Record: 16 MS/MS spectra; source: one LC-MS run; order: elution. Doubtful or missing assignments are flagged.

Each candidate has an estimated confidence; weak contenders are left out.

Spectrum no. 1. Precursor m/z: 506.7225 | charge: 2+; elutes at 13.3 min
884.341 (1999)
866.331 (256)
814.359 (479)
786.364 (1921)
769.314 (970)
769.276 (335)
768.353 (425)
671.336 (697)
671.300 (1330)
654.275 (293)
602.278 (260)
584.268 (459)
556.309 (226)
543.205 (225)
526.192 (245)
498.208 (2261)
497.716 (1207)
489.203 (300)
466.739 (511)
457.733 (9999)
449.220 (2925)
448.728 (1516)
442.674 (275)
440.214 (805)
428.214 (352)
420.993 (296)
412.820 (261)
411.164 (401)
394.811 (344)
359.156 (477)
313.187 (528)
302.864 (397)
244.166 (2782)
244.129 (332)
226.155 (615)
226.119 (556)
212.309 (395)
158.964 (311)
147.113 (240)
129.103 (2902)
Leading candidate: KDDKDS(ph)PK
P(correct): 0.99
Mods: phosphorylation on S6 | Elemental formula: C38H66N11O19P | From protein: Sodium/potassium-transporting ATPase subunit alpha-3 (ATP1A3, P13637) | Residues the ladder does not order: none
Ions assigned: 129.10 = y1-H2O, 147.11 = y1, 226.12 = b2-H2O, 226.16 = y2-H2O, 244.13 = b2, 244.17 = y2, 313.19 = y3-H3PO4, 359.16 = b3, 411.16 = y3, 428.21 = y4-H3PO4, 442.67 = y7(2+), 457.73 = parent-H3PO4(2+), 497.72 = parent-H2O(2+), 498.21 = parent-NH3(2+), 526.19 = y4, 556.31 = y5-H3PO4, 584.27 = b5-H2O, 602.28 = b5, 671.30 = b6-H3PO4, 671.34 = y6-H3PO4, 768.35 = b7-H3PO4, 769.28 = b6, 769.31 = y6, 786.36 = y7-H3PO4, 866.33 = b7, 884.34 = y7

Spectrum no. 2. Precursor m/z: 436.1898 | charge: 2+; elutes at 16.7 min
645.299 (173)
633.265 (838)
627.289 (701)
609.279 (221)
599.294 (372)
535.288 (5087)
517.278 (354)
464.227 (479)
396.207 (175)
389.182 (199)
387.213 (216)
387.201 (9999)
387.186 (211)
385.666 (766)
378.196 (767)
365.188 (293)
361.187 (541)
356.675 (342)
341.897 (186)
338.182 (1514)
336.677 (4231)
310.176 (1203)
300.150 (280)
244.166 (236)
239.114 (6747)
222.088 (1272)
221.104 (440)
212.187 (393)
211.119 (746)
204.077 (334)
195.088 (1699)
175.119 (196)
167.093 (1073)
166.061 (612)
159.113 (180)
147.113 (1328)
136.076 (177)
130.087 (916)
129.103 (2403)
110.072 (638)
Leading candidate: THVGS(ph)YK
P(correct): 0.99
Mods: phosphorylation on S5 | Elemental formula: C35H55N10O14P | From protein: G-rich sequence factor 1 (GRSF1, Q12849) | Residues the ladder does not order: G4-S5
Ions assigned: 110.07 = immonium H, 129.10 = y1-H2O, 130.09 = y1-NH3, 136.08 = immonium Y, 147.11 = y1, 211.12 = a2, 221.10 = b2-H2O, 239.11 = b2, 310.18 = y2, 336.68 = y6-H3PO4(2+), 338.18 = b3, 385.67 = y6(2+), 387.20 = parent-H3PO4(2+), 464.23 = b5-H3PO4, 535.29 = y5-H3PO4, 627.29 = b6-H3PO4, 633.27 = y5

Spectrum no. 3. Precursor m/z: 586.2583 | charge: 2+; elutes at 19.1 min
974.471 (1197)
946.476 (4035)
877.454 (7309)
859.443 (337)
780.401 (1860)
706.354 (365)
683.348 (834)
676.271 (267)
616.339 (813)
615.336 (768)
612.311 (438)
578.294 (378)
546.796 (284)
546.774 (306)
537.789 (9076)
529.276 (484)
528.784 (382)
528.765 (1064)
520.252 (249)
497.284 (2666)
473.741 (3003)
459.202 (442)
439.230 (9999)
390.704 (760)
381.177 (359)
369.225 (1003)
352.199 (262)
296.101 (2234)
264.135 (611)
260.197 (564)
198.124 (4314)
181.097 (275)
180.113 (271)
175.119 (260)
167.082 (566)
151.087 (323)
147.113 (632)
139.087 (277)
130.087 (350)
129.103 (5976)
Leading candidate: KC(cam)S(ph)TPEEIK
P(correct): 0.50
Also possible: KC(cam)ST(ph)PEEIK, probability 0.40
The doubt is over which residue is modified.
From protein: Destrin (DSTN, P60981)
Ions assigned (top candidate): 129.10 = y1-H2O, 130.09 = y1-NH3, 147.11 = y1, 260.20 = y2, 459.20 = b4-H3PO4, 615.34 = y5

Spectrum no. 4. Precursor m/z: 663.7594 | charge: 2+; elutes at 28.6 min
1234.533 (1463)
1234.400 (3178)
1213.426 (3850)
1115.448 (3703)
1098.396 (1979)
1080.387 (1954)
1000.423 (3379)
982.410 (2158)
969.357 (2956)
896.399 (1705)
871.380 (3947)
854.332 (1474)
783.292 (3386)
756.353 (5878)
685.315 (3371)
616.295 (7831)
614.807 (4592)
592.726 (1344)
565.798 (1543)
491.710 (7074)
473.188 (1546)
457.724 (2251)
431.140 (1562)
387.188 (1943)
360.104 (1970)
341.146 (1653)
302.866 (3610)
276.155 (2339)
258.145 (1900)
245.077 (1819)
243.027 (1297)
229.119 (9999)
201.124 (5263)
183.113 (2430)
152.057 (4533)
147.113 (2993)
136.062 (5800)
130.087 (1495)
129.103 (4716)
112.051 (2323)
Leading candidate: LDEDAS(ph)PNEEK
P(correct): 0.99
Mods: phosphorylation on S6 | Elemental formula: C50H80N13O27P | From protein: Kinesin light chain 2 (KLC2, Q9H0B6) | Residues the ladder does not order: P7-E9
Ions assigned: 129.10 = y1-H2O, 130.09 = y1-NH3, 147.11 = y1, 201.12 = a2, 229.12 = b2, 245.08 = DE internal, 258.15 = y2-H2O, 276.16 = y2, 341.15 = PNE internal, 360.10 = DED internal, 387.19 = y3-H2O, 431.14 = DEDA internal, 473.19 = b4, 616.30 = y5, 685.32 = y6-H3PO4, 756.35 = y7-H3PO4, 783.29 = y6, 854.33 = y7, 871.38 = y8-H3PO4, 969.36 = y8, 1000.42 = y9-H3PO4, 1080.39 = y9-H2O, 1098.40 = y9, 1115.45 = y10-H3PO4, 1213.43 = y10

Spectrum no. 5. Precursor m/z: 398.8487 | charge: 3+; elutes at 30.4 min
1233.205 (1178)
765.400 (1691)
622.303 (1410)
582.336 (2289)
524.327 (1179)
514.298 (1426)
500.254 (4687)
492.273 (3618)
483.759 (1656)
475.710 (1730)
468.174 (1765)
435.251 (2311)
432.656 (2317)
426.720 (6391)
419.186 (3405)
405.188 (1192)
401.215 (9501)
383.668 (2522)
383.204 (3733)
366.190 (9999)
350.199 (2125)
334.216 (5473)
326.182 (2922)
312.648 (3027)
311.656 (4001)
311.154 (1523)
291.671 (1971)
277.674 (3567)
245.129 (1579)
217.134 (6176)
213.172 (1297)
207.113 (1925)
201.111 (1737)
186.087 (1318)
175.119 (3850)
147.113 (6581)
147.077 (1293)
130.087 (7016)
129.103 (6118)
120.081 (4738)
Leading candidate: PFSNS(ph)HNALK
P(correct): 0.99
Mods: phosphorylation on S5 | Elemental formula: C49H76N15O18P | From protein: Creatine kinase B-type (CKB, P12277) | Residues the ladder does not order: P1-F2, S3-S5, H6-N7
Ions assigned: 120.08 = immonium F, 129.10 = y1-H2O, 130.09 = y1-NH3, 147.11 = y1, 186.09 = NA internal, 217.13 = a2, 245.13 = b2, 291.67 = y5(2+), 326.18 = y6-H3PO4(2+), 366.19 = parent-H3PO4(3+), 383.20 = y7-H3PO4(2+), 383.67 = b7-H3PO4(2+), 419.19 = b8-H3PO4(2+), 426.72 = y8-H3PO4(2+), 432.66 = b7(2+), 468.17 = b8(2+), 475.71 = y8(2+), 500.25 = y9-H3PO4(2+), 582.34 = y5, 765.40 = y7-H3PO4

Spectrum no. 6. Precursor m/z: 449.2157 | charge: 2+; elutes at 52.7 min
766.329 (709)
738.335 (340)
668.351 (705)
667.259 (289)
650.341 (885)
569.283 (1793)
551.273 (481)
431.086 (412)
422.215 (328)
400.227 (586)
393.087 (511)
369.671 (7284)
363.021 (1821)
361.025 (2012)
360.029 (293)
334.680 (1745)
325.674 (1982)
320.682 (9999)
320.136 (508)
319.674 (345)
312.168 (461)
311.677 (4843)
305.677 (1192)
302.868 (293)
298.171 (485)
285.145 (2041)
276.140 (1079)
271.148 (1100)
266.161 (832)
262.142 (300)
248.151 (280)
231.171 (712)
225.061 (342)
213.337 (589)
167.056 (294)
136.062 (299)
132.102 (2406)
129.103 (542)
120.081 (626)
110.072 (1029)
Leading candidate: HKSS(ph)FVI
P(correct): 0.60
Also possible: HKS(ph)SFVI, probability 0.35
The doubt is over which residue is modified.
From protein: Junctional adhesion molecule C (JAM3, Q9BX67)
Ions assigned (top candidate): 110.07 = immonium H, 120.08 = immonium F, 132.10 = y1, 231.17 = y2, 248.15 = b2-H2O, 266.16 = b2, 285.15 = b5-H3PO4(2+), 334.68 = b6-H3PO4(2+), 400.23 = parent-H3PO4(2+), 422.22 = b4-H3PO4, 569.28 = b5-H3PO4, 667.26 = b5, 668.35 = b6-H3PO4, 738.34 = a6, 766.33 = b6

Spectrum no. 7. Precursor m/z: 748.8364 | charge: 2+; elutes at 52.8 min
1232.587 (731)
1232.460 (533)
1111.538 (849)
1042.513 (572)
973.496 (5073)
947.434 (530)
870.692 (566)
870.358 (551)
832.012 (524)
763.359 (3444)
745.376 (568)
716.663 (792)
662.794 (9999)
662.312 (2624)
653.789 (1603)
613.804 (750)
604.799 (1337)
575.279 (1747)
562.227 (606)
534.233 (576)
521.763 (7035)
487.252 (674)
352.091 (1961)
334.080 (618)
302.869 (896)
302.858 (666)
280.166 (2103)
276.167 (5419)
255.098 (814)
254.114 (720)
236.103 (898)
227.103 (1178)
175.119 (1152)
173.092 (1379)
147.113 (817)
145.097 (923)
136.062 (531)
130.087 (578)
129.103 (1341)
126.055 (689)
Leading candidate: TAPSS(ph)PLTSPSDTR
P(correct): 0.98
Mods: phosphorylation on S5 | Elemental formula: C58H98N17O27P | From protein: Testis-expressed protein 2 (TEX2, Q8IWB9) | Residues the ladder does not order: T1-A2, P3-S5, P6-L7, P10-D12
Ions assigned: 145.10 = a2, 173.09 = b2, 175.12 = y1, 276.17 = y2, 334.08 = PSS(ph)-H2O internal, 352.09 = PSS(ph) internal, 487.25 = y9(2+), 521.76 = y10-H3PO4(2+), 562.23 = PSS(ph)PL internal, 575.28 = y5, 613.80 = y12-H3PO4(2+), 653.79 = y12-H2O(2+), 662.31 = y6, 662.79 = y12(2+), 763.36 = y7, 973.50 = y9, 1042.51 = y10-H3PO4

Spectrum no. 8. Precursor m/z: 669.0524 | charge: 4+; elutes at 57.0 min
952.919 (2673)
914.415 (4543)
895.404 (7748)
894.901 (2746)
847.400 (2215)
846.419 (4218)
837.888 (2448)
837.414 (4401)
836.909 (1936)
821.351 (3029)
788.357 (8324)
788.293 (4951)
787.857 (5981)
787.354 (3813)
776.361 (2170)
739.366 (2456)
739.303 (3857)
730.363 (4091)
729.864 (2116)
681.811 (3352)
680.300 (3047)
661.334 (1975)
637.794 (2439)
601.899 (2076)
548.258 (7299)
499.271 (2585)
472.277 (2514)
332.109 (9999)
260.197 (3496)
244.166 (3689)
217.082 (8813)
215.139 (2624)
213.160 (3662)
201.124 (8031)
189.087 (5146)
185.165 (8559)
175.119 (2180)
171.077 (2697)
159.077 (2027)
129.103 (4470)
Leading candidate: IVTIHEC(cam)DSGEASSATTPHPATS(ph)PK
P(correct): 0.50
Also possible: IVTIHEC(cam)DSGEASSATTPHPAT(ph)SPK, probability 0.10
The doubt is over which residue is modified.
Ions assigned (top candidate): 129.10 = y1-H2O, 185.17 = a2, 213.16 = b2, 244.17 = y2, 637.79 = y12(2+), 680.30 = y6, 914.42 = y8

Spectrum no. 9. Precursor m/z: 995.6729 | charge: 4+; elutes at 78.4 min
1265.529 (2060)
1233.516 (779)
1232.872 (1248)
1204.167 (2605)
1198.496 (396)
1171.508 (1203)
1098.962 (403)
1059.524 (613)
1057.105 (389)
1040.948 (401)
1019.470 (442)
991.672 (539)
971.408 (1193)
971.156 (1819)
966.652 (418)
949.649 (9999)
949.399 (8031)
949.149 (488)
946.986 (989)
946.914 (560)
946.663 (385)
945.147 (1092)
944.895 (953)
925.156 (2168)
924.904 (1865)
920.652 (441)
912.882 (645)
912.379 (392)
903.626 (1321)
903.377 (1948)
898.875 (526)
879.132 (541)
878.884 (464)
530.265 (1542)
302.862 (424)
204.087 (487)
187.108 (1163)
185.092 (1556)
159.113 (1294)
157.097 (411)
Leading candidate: VSPS(ph)PSQESLSSSKSDTDTGVC(cam)SGTDEDPDDKNAPFR
P(correct): 0.20
Also possible: VSPSPSQES(ph)LSSSKSDTDTGVC(cam)SGTDEDPDDKNAPFR, probability 0.05; VSPSPS(ph)QESLSSSKSDTDTGVC(cam)SGTDEDPDDKNAPFR, probability 0.05; VSPSPSQESLS(ph)SSKSDTDTGVC(cam)SGTDEDPDDKNAPFR, probability 0.05
The doubt is over which residue is modified.
Ions assigned (top candidate): 159.11 = a2, 187.11 = b2, 530.27 = y9(2+), 903.38 = y16-H2O(2+), 912.38 = y16(2+), 912.88 = y16(2+) 13C, 949.15 = y35(4+), 1040.95 = y19(2+), 1059.52 = y9

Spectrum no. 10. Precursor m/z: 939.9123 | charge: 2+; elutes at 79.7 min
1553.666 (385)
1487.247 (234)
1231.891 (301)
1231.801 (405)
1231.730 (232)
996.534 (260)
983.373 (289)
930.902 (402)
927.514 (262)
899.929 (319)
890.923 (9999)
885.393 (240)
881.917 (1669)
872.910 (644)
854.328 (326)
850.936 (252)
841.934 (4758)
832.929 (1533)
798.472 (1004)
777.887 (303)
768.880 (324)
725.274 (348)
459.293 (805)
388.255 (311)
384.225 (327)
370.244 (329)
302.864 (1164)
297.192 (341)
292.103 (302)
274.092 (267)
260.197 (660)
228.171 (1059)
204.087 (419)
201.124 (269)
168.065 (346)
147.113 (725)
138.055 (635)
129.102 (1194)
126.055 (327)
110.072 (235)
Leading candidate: KVS(ph)SSSES(ph)EPELAQLK
P(correct): 0.35
Also possible: KVSS(ph)SSES(ph)EPELAQLK, probability 0.20; KVSSSS(ph)ES(ph)EPELAQLK, probability 0.15; KVSSS(ph)SES(ph)EPELAQLK, probability 0.15
The doubt is over which residue is modified.
From protein: Ankyrin-2 (ANK2, Q01484)
Ions assigned (top candidate): 129.10 = y1-H2O, 147.11 = y1, 228.17 = b2, 260.20 = y2, 297.19 = b3-H3PO4, 370.24 = y3-H2O, 384.23 = b4-H3PO4, 388.26 = y3, 459.29 = y4, 798.47 = y7, 854.33 = b8-H3PO4, 890.92 = parent-H3PO4(2+), 927.51 = y8, 930.90 = parent-H2O(2+), 983.37 = b9-H3PO4, 996.53 = y9-H3PO4, 1553.67 = y14-H3PO4

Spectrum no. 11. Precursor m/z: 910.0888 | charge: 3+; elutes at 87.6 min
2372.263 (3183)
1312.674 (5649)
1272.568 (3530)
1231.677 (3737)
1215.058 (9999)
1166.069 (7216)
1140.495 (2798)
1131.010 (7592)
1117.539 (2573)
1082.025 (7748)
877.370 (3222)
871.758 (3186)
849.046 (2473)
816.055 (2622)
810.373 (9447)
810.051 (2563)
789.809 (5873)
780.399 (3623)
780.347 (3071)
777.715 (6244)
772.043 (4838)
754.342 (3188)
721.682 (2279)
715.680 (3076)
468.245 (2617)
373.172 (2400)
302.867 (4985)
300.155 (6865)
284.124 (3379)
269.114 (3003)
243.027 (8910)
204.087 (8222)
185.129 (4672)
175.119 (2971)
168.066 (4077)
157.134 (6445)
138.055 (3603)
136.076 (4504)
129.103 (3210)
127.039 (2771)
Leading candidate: ALDPAPLARPS(ph)PAGSAQTS(ph)PELEHR
P(correct): 0.65
Also possible: ALDPAPLARPS(ph)PAGS(ph)AQTSPELEHR, probability 0.15; ALDPAPLARPS(ph)PAGSAQT(ph)SPELEHR, probability 0.05
The doubt is over which residue is modified.
From protein: Transmembrane protein 266 (TMEM266, Q2M3C6)
Ions assigned (top candidate): 157.13 = a2, 175.12 = y1, 185.13 = b2, 284.12 = DPA internal, 300.16 = b3, 468.25 = b5, 780.35 = y14(2+), 780.40 = y6, 810.37 = y22(3+), 1082.03 = y20-H3PO4(2+), 1117.54 = y21-H3PO4(2+), 1131.01 = y20(2+), 1166.07 = y22-H3PO4(2+), 1215.06 = y22(2+), 1272.57 = y23(2+)

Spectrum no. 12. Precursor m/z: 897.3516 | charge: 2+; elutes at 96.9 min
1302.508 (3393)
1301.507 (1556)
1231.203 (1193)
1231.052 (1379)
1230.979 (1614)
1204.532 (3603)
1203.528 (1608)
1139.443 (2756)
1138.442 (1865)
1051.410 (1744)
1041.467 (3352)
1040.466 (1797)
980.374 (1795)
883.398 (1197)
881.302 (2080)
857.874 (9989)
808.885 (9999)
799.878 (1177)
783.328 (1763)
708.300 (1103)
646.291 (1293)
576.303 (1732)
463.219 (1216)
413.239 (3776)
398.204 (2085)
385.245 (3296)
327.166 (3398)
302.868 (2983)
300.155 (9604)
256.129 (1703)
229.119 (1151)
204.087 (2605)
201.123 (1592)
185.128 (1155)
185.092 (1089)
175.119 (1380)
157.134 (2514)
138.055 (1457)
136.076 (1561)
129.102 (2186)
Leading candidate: ALDIY(ph)SAVDDAS(ph)HEK
P(correct): 0.75
Also possible: ALDIYS(ph)AVDDAS(ph)HEK, probability 0.10
The doubt is over which residue is modified.
From protein: Cocaine- and amphetamine-regulated transcript protein (CARTPT, Q16568)
Ions assigned (top candidate): 129.10 = y1-H2O, 136.08 = immonium Y, 157.13 = a2, 185.13 = b2, 300.16 = b3, 385.25 = a4, 413.24 = b4, 783.33 = y7-H3PO4, 881.30 = y7, 980.37 = y8, 1040.47 = y10-H3PO4, 1051.41 = y9, 1138.44 = y10

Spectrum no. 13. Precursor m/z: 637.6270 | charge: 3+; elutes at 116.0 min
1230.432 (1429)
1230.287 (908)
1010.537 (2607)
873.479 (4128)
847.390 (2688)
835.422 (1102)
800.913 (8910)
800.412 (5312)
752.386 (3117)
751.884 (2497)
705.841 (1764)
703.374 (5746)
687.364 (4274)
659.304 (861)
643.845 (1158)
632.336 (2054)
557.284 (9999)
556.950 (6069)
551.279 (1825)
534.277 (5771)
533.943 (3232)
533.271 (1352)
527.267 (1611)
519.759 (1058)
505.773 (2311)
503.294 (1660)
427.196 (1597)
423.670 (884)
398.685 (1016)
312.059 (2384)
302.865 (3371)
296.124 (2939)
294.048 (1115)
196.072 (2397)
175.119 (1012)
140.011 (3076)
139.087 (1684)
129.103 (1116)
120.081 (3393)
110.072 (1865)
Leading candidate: GSS(ph)PESYIHGIAESQLR
P(correct): 0.80
Also possible: GS(ph)SPESYIHGIAESQLR, probability 0.15
The doubt is over which residue is modified.
From protein: Dedicator of cytokinesis protein 11 (DOCK11, Q5JSL3)
Ions assigned (top candidate): 110.07 = immonium H, 175.12 = y1, 294.05 = b3-H2O, 312.06 = b3, 503.29 = y4, 505.77 = y9(2+), 533.94 = y14(3+), 534.28 = y14(3+) 13C, 632.34 = y5, 643.85 = y11(2+), 687.36 = y12(2+), 703.37 = y6, 751.88 = y13(2+), 752.39 = y13(2+) 13C, 800.41 = y14(2+), 800.91 = y14(2+) 13C, 873.48 = y8, 1010.54 = y9

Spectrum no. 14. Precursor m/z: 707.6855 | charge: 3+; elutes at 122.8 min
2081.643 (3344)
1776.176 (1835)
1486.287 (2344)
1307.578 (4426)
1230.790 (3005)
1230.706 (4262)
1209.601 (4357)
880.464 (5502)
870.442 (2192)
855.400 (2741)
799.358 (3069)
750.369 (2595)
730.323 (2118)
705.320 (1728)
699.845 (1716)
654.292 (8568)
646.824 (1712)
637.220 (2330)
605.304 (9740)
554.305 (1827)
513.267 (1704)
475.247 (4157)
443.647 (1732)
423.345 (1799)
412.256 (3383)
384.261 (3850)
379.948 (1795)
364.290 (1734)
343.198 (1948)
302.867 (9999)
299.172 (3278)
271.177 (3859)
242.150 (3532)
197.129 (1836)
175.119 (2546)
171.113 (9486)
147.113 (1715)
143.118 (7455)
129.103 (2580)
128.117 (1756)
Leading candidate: GLLGALTSTPYS(ph)PTQHLER
P(correct): 0.90
Mods: phosphorylation on S12 | Elemental formula: C90H146N25O32P | From protein: CYFIP-related Rac1 interactor B (CYRIB, Q9NUQ9) | Residues the ladder does not order: G1-L2, L3-A5, L6-T9, P10-S12, P13-Q15, H16-E18
Ions assigned: 143.12 = a2, 171.11 = b2, 175.12 = y1, 242.15 = LGA internal, 343.20 = GALT internal, 384.26 = a5, 412.26 = b5, 475.25 = y8-H3PO4(2+), 554.31 = y4, 605.30 = y10-H3PO4(2+), 654.29 = y10(2+), 855.40 = y14(2+), 870.44 = y16-H3PO4(2+), 880.46 = y7, 1209.60 = y10-H3PO4, 1307.58 = y10

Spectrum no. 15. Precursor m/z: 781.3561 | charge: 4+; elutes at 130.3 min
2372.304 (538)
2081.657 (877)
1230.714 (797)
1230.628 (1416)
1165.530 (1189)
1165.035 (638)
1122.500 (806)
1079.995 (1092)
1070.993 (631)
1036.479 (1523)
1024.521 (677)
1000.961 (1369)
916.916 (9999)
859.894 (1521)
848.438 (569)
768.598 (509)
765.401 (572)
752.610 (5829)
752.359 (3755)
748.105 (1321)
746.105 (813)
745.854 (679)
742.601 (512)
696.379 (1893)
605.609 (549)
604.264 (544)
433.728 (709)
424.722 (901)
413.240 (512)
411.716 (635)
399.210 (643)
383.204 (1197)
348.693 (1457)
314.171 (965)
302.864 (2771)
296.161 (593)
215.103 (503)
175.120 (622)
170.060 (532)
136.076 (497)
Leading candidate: AT(ph)VVVEATEPEPSGSIANPAASTS(ph)PSLSHR
P(correct): 0.30
Also possible: ATVVVEATEPEPS(ph)GSIANPAASTS(ph)PSLSHR, probability 0.10; ATVVVEATEPEPSGS(ph)IANPAASTS(ph)PSLSHR, probability 0.10; ATVVVEAT(ph)EPEPSGSIANPAASTS(ph)PSLSHR, probability 0.05
The doubt is over which residue is modified.
Ions assigned (top candidate): 175.12 = y1, 348.69 = y6(2+), 383.20 = y7-H3PO4(2+), 399.21 = y3, 433.73 = y8-H3PO4(2+), 696.38 = y6, 765.40 = y7-H3PO4, 1024.52 = y10-H3PO4, 1122.50 = y10

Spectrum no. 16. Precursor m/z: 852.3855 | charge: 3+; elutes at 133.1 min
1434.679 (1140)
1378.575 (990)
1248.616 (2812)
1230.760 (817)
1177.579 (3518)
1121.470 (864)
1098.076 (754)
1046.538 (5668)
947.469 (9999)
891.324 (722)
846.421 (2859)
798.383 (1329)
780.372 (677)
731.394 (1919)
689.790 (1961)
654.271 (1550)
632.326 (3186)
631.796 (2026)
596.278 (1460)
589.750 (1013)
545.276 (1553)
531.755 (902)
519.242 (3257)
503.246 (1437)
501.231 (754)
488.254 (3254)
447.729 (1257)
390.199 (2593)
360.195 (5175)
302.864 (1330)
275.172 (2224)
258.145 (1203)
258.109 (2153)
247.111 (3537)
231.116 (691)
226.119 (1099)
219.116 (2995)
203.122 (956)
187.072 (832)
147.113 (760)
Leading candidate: M(ox)VIQGPSS(ph)PQGEAMVTDVLEDQK
P(correct): 0.75
Also possible: M(ox)VIQGPS(ph)SPQGEAMVTDVLEDQK, probability 0.25
The doubt is over which residue is modified.
From protein: TP53-binding protein 1 (TP53BP1, Q12888)
Ions assigned (top candidate): 147.11 = y1, 187.07 = GE internal, 203.12 = MV-CO internal, 219.12 = a2, 226.12 = PQ internal, 231.12 = MV internal, 247.11 = b2, 258.11 = GEA internal, 258.15 = y2-NH3, 275.17 = y2, 360.20 = b3, 390.20 = y3, 488.25 = b4, 501.23 = y4-H2O, 519.24 = y4, 545.28 = b5, 632.33 = y5, 731.39 = y6, 798.38 = b8-H3PO4, 846.42 = y7, 947.47 = y8, 1046.54 = y9, 1121.47 = b10, 1177.58 = y10, 1248.62 = y11, 1378.58 = b13, 1434.68 = y13

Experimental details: The biological material was derived from Homo sapiens. Conditions of this sample: material: brain tissue, entorhinal cortex; clinical group: Alzheimer's disease (Braak stage III-IV); extract: Fe(III)-IMAC phosphopeptide enrichment. Protease used: trypsin. The spectra come from Q Exactive HF, and fragmentation was by HCD.